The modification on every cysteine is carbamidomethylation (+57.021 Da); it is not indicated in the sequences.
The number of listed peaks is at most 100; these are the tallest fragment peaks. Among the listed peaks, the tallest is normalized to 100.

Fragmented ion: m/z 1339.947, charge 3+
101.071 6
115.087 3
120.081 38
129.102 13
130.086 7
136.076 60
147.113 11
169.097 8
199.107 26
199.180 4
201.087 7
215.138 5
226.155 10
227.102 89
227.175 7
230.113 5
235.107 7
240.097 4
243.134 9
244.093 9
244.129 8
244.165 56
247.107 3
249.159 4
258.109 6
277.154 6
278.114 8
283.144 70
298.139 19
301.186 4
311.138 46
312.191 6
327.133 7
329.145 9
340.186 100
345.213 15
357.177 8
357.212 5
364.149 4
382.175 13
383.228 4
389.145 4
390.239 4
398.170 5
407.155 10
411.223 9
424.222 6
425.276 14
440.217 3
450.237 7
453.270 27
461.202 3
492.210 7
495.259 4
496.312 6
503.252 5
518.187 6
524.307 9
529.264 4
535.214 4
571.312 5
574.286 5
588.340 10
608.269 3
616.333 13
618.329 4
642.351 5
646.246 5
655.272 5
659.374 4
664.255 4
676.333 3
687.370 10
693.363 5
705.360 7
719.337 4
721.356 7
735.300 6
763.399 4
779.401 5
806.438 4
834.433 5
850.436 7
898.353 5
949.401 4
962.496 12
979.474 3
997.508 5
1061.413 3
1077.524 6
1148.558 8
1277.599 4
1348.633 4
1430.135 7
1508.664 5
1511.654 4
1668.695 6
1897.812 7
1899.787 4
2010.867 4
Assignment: FYAPELLYYAEQYNEILTQCCAEADKESCLTPK
Assignment confidence: 99%
Modifications: only the fixed ones; Monoisotopic mass: 4016.8158 Da; Matched intensity: 63%; Bond coverage: 20 of 32; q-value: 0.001; Protein: Albumin (Alb, P07724); Species: Mus musculus; Observed mass: 4016.819 Da
Peak labels: 147.113 (y1), 244.165 (y2), 345.213 (y3), 618.329 (y5), 705.360 (y6), 962.496 (y8), 1077.524 (y9), 1148.558 (y10), 1277.599 (y11), 1348.633 (y12), 1508.664 (y13), 1668.695 (y14), 1897.812 (y16), 949.401 (y16²⁺), 2010.867 (y17), 311.138 (b2), 382.175 (b3), 608.269 (b5), 721.356 (b6), 834.433 (b7), 997.508 (b8), 129.102 (y1-H2O), 130.086 (y1-NH3), 226.155 (y2-H2O), 283.144 (a2), 693.363 (a6), 806.438 (a7), 298.139 (internal APE), 312.191 (internal LTP), 329.145 (internal AEQ), 340.186 (internal PEL), 357.177 (internal NEI), 364.149 (internal YAE), 389.145 (internal YNE-H2O), 390.239 (internal LLY), 398.170 (internal YYA), 407.155 (internal YNE), 411.223 (internal APEL), 440.217 (internal LYY), 453.270 (internal PELL), 461.202 (internal YAPE), 492.210 (internal YAEQ), 535.214 (internal EQYN), 616.333 (internal PELLY), 779.401 (internal PELLYY), 101.071 (imm(Q)), 120.081 (imm(F)), 136.076 (imm(Y))

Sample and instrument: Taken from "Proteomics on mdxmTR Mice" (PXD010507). The sample originates from Mus musculus. Sample conditions: strain: mdxmTR; material: skeletal muscle. Peptides were generated by digestion with trypsin. The instrument used was Q Exactive.